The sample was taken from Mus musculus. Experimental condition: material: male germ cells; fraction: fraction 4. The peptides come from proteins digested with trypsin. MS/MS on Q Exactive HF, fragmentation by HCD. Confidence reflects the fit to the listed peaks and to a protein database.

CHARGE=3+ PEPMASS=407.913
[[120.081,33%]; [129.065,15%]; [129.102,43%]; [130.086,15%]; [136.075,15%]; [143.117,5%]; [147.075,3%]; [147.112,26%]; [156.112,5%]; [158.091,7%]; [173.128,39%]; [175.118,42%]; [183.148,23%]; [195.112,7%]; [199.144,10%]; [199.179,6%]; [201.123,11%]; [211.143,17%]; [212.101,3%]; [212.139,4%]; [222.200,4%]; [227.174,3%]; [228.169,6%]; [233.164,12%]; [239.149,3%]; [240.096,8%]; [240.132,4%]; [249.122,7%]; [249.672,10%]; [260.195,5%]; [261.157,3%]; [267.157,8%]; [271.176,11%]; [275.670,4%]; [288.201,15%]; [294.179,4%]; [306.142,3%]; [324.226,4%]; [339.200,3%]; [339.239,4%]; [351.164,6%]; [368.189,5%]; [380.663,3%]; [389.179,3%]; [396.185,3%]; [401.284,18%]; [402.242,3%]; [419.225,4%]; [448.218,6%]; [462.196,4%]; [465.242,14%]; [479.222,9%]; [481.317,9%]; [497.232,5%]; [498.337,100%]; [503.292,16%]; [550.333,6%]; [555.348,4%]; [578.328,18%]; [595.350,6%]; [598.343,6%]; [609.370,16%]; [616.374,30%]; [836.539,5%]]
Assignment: EQKPLQPLLR (99%)
Modifications: none
Molecular formula: C55H96N16O15
Cleavages seen: 5 of 9
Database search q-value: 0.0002
Organism: Mus musculus
Residues whose order the peaks leave open: E1-K3, P4-Q6
Annotation:
[[120.081,33%] (?); [129.065,15%] (?); [129.102,43%] (?); [130.086,15%] (?); [136.075,15%] (?); [143.117,5%] (?); [147.075,3%] (?); [147.112,26%] (?); [156.112,5%] (?); [158.091,7%] (y1-NH3); [173.128,39%] (?); [175.118,42%] (y1); [183.148,23%] (?); [195.112,7%] (?); [199.144,10%] (?); [199.179,6%] (?); [201.123,11%] (?); [211.143,17%] (?); [212.101,3%] (?); [212.139,4%] (?); [222.200,4%] (?); [227.174,3%] (?); [228.169,6%] (?); [233.164,12%] (?); [239.149,3%] (?); [240.096,8%] (b2-H2O); [240.132,4%] (?); [249.122,7%] (?); [249.672,10%] (y4 2+); [260.195,5%] (?); [261.157,3%] (?); [267.157,8%] (?); [271.176,11%] (y2-NH3); [275.670,4%] (?); [288.201,15%] (y2); [294.179,4%] (?); [306.142,3%] (?); [324.226,4%] (PLL internal); [339.200,3%] (PLQ internal); [339.239,4%] (KPL internal); [351.164,6%] (?); [368.189,5%] (b3-H2O); [380.663,3%] (?); [389.179,3%] (?); [396.185,3%] (?); [401.284,18%] (y3); [402.242,3%] (p-NH3 3+); [419.225,4%] (?); [448.218,6%] (?); [462.196,4%] (?); [465.242,14%] (b4-H2O); [479.222,9%] (?); [481.317,9%] (?); [497.232,5%] (?); [498.337,100%] (y4); [503.292,16%] (?); [550.333,6%] (?); [555.348,4%] (?); [578.328,18%] (b5-H2O); [595.350,6%] (?); [598.343,6%] (?); [609.370,16%] (y5-NH3); [616.374,30%] (?); [836.539,5%] (y7)]